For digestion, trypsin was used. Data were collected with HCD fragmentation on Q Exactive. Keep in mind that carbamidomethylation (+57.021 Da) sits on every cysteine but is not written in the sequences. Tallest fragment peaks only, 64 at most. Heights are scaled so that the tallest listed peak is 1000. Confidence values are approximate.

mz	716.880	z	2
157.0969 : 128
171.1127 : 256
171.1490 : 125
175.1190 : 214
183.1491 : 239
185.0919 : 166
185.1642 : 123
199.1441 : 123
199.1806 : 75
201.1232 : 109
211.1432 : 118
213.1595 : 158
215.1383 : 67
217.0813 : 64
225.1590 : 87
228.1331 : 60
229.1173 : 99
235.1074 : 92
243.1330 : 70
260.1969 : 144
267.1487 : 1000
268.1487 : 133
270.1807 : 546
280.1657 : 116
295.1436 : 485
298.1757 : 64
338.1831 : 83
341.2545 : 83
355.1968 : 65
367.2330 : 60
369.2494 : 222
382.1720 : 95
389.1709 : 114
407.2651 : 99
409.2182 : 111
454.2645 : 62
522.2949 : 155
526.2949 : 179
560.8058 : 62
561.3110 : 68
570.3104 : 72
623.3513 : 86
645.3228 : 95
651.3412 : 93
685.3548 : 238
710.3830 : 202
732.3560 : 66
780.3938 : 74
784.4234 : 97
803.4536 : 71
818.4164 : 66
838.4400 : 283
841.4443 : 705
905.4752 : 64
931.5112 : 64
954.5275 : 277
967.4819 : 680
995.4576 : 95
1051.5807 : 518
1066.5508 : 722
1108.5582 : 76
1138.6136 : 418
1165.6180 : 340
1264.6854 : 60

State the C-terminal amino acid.
Lysine (K)

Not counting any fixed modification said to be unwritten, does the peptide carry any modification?
No, nothing to report.

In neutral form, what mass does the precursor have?
The neutral mass is 1431.745 Da, from (m/z − 1.00728) × 2.

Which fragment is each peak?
[(260.1969, "y2 +IK"), (407.2651, "y3 +F"), (522.2949, "y4 +D"), (685.3548, "y5 +Y"), (784.4234, "y6 +V"), (841.4443, "y7 +G"), (954.5275, "y8 +L"), (1051.5807, "y9 +P"), (526.2949, "y9²⁺"), (1138.6136, "y10 +S"), (295.1436, "b2 +FF"), (382.1720, "b3 +S"), (560.8058, "y10-H2O²⁺"), (267.1487, "a2"), (270.1807, "int(LGV)"), (280.1657, "int(SPL-H2O)"), (298.1757, "int(SPL)"), (355.1968, "int(SPLG)"), (367.2330, "int(PLGV)"), (645.3228, "int(PLGVYD)"), (561.3110, "y10-H2O²⁺ M+1")]

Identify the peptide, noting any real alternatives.
#1 FFSPLGVYDFIK | confident

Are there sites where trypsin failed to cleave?
No.

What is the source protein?
Histidinol dehydrogenase (hisD, O66976), residues 374 to 385.